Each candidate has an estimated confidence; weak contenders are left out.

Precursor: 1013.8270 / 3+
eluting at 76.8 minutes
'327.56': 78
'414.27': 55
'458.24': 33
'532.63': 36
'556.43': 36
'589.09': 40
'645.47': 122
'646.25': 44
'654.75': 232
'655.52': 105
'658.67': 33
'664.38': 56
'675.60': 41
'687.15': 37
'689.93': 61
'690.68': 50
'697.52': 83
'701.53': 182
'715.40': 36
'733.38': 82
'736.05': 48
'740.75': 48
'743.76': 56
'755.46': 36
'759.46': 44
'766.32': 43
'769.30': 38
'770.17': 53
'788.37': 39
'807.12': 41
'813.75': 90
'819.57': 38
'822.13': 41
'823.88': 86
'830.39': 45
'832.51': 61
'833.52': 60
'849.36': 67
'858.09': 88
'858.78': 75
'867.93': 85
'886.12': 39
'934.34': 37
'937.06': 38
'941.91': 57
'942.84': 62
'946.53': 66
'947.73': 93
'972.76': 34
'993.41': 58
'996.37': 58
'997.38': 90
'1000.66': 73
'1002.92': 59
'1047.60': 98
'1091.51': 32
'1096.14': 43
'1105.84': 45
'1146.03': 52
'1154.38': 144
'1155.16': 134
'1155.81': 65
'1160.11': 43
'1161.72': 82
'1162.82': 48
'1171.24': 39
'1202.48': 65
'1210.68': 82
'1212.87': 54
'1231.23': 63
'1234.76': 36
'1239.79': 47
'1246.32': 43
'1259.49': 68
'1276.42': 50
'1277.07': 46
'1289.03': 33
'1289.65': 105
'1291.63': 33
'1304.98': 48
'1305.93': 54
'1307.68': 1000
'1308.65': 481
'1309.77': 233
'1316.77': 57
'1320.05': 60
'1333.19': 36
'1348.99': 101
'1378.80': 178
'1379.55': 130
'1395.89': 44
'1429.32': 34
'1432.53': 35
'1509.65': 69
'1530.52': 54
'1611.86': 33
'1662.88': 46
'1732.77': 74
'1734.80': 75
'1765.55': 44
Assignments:
414.27: b4-H2O
654.75: y11++
689.93: y12++
701.53: y6
733.38: b6
755.46: y13++
832.51: y7
858.09: b16-H2O++
946.53: y8
947.73: y17++
997.38: b18++
1047.60: y9
1154.38: y21++
1210.68: y10
1289.65: y11-H2O
1307.68: y11
1308.65: y11 13C
1316.77: b12
1378.80: y12
Peptide call: SEQSWDGLKDGILTMAPYTNMPDDVKK
Certainty: confident, 99%
Next best: none in contention
Elemental formula: C132H207N33O45S2; Calculated monoisotopic mass: 3038.4365 Da; Bonds covered: 11 of 26; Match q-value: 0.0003; Order taken from the database: S1-D6, G7-D10, G11-I12, L13-T14, P22-K27

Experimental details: Experimental condition: material: root nodule bacteroids. Digestion was done with trypsin. Acquisition: CID on LTQ Orbitrap. Expect fragment mass errors of up to 0.5 m/z.